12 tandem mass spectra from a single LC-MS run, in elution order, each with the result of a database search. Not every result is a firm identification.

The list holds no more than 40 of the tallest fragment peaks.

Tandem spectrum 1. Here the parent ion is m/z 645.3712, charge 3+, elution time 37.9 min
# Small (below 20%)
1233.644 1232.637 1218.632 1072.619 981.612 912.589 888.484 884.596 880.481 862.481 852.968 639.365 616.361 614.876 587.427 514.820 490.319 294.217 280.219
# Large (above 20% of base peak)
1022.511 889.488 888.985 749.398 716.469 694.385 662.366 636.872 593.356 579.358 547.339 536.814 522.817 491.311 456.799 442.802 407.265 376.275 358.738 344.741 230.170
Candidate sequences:
#1 (tmt)-K(tmt)EPVC(cam)ISN(deam)GNK(tmt)	almost certain
Labelled peaks:
376.275: y1
490.319: y2
547.339: y3
662.366: y4
749.398: y5
862.481: y6
1022.511: y7
1218.632: y9
587.427: b1
294.217: b1^2
716.469: b2
358.738: b2^2
407.265: b3^2
912.589: b4
456.799: b4^2
1072.619: b5
536.814: b5^2
593.356: b6^2
636.872: b7^2
694.385: b8^2
884.596: a4
639.365: prec-18^3
230.170: tag ion

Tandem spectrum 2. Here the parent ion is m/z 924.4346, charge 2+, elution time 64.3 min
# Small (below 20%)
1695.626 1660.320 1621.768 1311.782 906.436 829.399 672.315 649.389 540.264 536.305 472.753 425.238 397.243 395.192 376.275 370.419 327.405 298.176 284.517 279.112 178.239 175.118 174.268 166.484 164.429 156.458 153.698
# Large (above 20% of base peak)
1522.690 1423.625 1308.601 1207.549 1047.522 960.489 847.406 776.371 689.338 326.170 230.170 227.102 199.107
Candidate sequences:
#1 PEVVDTC(cam)SLASPASVC(cam)R	almost certain
Labelled peaks:
175.118: y1
689.338: y6
776.371: y7
847.406: y8
960.489: y9
1047.522: y10
1207.549: y11
1308.601: y12
1423.625: y13
1522.690: y14
1621.768: y15
227.102: b2
326.170: b3
425.238: b4
540.264: b5
672.315: y6-17
829.399: y8-18
199.107: a2
298.176: a3
397.243: a4

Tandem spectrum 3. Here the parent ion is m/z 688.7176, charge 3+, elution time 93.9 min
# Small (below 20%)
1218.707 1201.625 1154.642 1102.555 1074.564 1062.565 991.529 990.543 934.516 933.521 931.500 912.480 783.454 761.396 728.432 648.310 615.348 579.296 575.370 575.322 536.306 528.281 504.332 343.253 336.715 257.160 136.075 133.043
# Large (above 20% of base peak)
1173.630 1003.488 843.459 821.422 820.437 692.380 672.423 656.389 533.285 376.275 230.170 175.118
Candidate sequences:
#1 (tmt)-EGYLQ(deam)IGATTQPAQK(tmt)	highly likely
#2 (tmt)-EGYLQIGATTQ(deam)PAQK(tmt)	less likely
Same sequence; the site is what is uncertain.
Labelled peaks for the leading candidate:
376.275: y1
504.332: y2
575.370: y3
672.423: y4
336.715: y4^2
579.296: b3
692.380: b4
821.422: b5
991.529: b7
1062.565: b8
783.454: y5-17
136.075: Imm-Y
230.170: tag ion

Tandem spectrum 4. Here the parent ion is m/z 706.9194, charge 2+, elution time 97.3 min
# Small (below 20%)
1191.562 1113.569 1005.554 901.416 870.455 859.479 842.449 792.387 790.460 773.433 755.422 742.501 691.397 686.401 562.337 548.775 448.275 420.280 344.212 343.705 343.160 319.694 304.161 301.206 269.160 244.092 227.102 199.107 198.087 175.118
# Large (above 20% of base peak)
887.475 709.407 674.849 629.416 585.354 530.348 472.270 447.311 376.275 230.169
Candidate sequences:
#1 QDVQSLLVPGK(tmt)	almost certain
Labelled peaks:
376.275: y1
530.348: y3
629.416: y4
742.501: y5
244.092: b2
343.160: b3
230.169: tag ion

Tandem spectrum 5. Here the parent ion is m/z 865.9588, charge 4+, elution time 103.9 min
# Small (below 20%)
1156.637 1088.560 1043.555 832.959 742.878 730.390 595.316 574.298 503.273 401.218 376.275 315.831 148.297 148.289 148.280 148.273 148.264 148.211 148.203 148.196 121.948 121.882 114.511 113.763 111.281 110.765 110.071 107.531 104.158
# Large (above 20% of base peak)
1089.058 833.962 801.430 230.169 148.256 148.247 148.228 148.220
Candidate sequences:
#1 (tmt)-TQDGVALEIQPLNSQEGTDNEEK(tmt)EK(tmt) isolated at M+1	highly likely
Labelled peaks:
376.275: y1
503.273: y9^3
1088.560: y15^2
574.298: b3
730.390: b5
801.430: b6
1043.555: b8
1156.637: b9
230.169: tag ion
1089.058: y15^2 iso1

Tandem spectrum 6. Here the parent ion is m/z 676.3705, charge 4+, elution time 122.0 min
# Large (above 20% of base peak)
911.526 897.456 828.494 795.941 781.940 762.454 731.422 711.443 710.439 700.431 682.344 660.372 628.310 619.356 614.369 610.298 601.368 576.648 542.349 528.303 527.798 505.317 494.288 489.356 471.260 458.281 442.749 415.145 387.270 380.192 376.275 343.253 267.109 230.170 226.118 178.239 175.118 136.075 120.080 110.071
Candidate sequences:
#1 (tmt)-IN(deam)GVFVDK(tmt)EEHM(ox)QVVDLVR	almost certain
Labelled peaks:
175.118: y1
387.270: y3
601.368: y5
700.431: y6
828.494: y7
343.253: b1
458.281: b2
614.369: b4
731.422: b9^2
795.941: b10^2
576.648: b11^3
911.526: y8-64
660.372: prec-64^4
110.071: Imm-H
120.080: Imm-F
230.170: tag ion

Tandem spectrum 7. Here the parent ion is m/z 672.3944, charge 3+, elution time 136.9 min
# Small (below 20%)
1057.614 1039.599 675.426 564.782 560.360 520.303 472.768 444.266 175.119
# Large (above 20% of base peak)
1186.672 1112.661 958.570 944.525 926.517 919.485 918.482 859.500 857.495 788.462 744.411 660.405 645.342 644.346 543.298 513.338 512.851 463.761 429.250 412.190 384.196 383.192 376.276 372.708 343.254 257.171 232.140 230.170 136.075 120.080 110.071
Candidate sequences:
#1 (tmt)-TGAIGDLVIVGERQLSR isolated at M+2	more likely than not
Labelled peaks:
175.119: y1
944.525: y8
472.768: y8^2
1057.614: y9
744.411: b6
857.495: b7
926.517: y8-18
463.761: y8-18^2
1039.599: y9-18
520.303: y9-18^2
230.170: tag ion

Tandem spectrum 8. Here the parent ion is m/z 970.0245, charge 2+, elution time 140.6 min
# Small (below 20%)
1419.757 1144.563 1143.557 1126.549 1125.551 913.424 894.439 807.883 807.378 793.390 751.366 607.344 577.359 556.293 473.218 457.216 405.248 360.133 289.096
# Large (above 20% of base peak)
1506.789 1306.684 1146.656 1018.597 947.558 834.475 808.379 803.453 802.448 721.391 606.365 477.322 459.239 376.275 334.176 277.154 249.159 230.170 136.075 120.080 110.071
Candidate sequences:
#1 LYGVSLC(cam)QAILDETK(tmt)	almost certain
Labelled peaks:
376.275: y1
477.322: y2
606.365: y3
721.391: y4
834.475: y5
947.558: y6
1018.597: y7
1146.656: y8
1306.684: y9
1419.757: y10
1506.789: y11
277.154: b2
334.176: b3
793.390: b7
249.159: a2
289.096: int C(cam)Q
360.133: int C(cam)QA
473.218: int LC(cam)QA
136.075: Imm-Y
230.170: tag ion

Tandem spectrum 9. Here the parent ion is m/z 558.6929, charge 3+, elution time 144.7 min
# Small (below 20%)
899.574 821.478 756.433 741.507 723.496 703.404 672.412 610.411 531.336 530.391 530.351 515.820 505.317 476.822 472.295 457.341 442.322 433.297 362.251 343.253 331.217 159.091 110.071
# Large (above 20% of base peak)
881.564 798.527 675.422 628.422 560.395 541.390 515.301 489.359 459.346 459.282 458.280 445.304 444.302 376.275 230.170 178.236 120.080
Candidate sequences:
#1 (tmt)-LVVSLGTVDALK(tmt) isolated at M+1	almost certain
Labelled peaks:
376.275: y1
489.359: y2
560.395: y3
675.422: y4
343.253: b1
442.322: b2
541.390: b3
628.422: b4
741.507: b5
798.527: b6
899.574: b7
610.411: b4-18
723.496: b5-18
881.564: b7-18
230.170: tag ion

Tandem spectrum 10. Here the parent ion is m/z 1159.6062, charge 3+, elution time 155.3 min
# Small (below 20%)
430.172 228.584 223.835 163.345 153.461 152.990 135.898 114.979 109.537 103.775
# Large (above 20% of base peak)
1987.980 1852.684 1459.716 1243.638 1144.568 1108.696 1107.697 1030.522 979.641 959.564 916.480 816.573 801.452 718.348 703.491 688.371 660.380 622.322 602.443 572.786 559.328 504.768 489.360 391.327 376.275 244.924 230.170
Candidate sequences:
#1 (tmt)-SIEELN(deam)NNVESVSQSSSSTFQYITLLK(tmt)	almost certain
Labelled peaks:
376.275: y1
489.360: y2
602.443: y3
703.491: y4
816.573: y5
979.641: y6
1107.697: y7
559.328: b3
688.371: b4
801.452: b5
916.480: b6
1030.522: b7
1144.568: b8
1243.638: b9
1459.716: b11
660.380: a4
230.170: tag ion
1108.696: y7 iso1

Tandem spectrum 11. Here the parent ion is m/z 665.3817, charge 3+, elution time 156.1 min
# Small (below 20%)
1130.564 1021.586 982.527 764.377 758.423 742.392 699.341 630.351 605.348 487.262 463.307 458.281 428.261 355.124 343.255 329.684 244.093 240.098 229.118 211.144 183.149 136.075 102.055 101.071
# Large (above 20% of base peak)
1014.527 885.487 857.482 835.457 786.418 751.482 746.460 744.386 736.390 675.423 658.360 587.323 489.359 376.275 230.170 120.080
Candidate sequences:
#1 (tmt)-WVDGGLTN(deam)GLPILPVGR	highly likely
Labelled peaks:
428.261: y4
751.482: y7
744.386: b5
1130.564: b9
230.170: tag ion

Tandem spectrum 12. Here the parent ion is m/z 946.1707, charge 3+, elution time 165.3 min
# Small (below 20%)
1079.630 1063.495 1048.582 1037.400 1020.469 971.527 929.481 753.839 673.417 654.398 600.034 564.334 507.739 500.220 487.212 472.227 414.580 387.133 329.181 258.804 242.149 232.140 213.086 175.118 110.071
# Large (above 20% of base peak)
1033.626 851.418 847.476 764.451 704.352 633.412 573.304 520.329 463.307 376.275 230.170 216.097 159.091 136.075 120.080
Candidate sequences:
#1 TNLYQDDAVTGEAAGLALGLVMLGSK(tmt)	highly likely
Labelled peaks:
376.275: y1
463.307: y2
520.329: y3
633.412: y4
764.451: y5
1033.626: y8
216.097: b2
329.181: b3
1020.469: b9
242.149: int AGL
136.075: Imm-Y
230.170: tag ion

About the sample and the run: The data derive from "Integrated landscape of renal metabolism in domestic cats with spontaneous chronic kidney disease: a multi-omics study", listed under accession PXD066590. Species sampled: Felis catus. Recorded for this sample: material: kidney cortex. Proteins were cut into peptides with trypsin. The experiment used Orbitrap Fusion Lumos as its mass spectrometer.